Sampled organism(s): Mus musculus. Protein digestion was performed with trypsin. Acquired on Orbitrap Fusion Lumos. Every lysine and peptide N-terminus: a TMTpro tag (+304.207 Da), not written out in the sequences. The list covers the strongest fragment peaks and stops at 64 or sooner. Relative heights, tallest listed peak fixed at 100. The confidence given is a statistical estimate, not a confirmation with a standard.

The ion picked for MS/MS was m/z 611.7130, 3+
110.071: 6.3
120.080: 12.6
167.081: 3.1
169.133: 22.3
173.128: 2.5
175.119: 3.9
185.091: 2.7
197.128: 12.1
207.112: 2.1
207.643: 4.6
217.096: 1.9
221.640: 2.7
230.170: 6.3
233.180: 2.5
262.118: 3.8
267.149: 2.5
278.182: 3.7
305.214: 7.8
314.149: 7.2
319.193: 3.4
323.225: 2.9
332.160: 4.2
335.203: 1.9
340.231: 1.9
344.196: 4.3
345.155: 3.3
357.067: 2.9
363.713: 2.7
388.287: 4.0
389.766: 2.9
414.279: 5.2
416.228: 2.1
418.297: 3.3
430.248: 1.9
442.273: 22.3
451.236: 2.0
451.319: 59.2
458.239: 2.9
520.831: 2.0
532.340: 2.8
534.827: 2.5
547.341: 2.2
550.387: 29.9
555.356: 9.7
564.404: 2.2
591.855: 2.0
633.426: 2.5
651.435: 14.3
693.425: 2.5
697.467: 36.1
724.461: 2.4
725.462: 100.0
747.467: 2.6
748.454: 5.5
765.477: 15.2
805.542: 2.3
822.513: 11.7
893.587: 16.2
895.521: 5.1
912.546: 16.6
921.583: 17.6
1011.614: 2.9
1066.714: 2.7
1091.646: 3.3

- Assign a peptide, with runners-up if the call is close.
  HLGLPVFNTVK
Match probability: 0.99

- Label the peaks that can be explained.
  725.462: b4
451.319: y1
697.467: a4
550.387: y2
169.133: int(PV-CO)
442.273: b1
921.583: b6
912.546: y5
893.587: a6
765.477: y4
651.435: y3
120.080: imm(F)
197.128: int(PV)
822.513: b5
555.356: b2
305.214: cleaved tag
110.071: imm(H)
748.454: y4-NH3
414.279: a1
895.521: y5-NH3
344.196: int(PVF)
262.118: int(FN)
278.182: b2^2
1091.646: y7-NH3
1011.614: y6
458.239: int(PVFN)
221.640: b1^2
747.467: y4-H2O
633.426: y3-H2O
534.827: b7^2
591.855: b8^2